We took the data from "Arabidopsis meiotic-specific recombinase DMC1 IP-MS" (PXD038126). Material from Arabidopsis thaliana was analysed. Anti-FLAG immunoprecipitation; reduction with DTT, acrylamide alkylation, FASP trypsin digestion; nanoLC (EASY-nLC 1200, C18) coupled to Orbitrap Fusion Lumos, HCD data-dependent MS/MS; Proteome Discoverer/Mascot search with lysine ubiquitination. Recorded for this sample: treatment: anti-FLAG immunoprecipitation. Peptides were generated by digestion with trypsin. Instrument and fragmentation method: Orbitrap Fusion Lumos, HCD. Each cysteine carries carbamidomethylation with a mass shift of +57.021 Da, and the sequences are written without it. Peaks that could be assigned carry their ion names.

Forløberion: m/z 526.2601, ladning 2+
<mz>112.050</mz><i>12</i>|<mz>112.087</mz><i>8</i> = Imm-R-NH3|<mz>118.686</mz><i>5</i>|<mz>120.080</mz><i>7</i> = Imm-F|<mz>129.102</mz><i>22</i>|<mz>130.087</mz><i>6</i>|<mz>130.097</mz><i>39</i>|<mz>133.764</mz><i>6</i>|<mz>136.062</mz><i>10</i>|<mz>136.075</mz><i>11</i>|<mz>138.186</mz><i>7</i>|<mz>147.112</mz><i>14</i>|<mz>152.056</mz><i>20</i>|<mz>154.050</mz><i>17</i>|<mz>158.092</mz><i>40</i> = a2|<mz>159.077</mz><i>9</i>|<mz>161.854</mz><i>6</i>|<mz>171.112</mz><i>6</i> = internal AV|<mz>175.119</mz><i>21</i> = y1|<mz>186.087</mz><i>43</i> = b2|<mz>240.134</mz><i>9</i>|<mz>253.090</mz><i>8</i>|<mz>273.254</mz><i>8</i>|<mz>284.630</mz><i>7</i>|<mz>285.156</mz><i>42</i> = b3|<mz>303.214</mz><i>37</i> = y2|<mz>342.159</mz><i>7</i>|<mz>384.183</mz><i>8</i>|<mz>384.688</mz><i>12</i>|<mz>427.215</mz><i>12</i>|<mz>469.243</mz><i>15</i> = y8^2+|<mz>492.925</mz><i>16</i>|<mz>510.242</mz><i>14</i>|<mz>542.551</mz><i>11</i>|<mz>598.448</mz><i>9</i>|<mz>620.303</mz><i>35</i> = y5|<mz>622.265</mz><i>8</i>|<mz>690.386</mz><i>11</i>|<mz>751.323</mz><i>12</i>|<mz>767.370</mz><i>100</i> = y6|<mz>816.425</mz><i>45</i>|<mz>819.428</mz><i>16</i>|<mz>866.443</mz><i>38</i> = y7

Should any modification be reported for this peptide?
The answer is no.

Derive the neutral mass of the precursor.
(m/z − 1.00728) × 2 = 1050.506 Da.

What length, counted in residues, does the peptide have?
9 amino acid residues.

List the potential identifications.
NAVFSDDKR
Match confidence: 0.99

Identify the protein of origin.
histone deacetylase (AT9943_LOCUS12739, A0A7G2EV63), residues 421 to 429 (other genes whose proteins hold it: 5).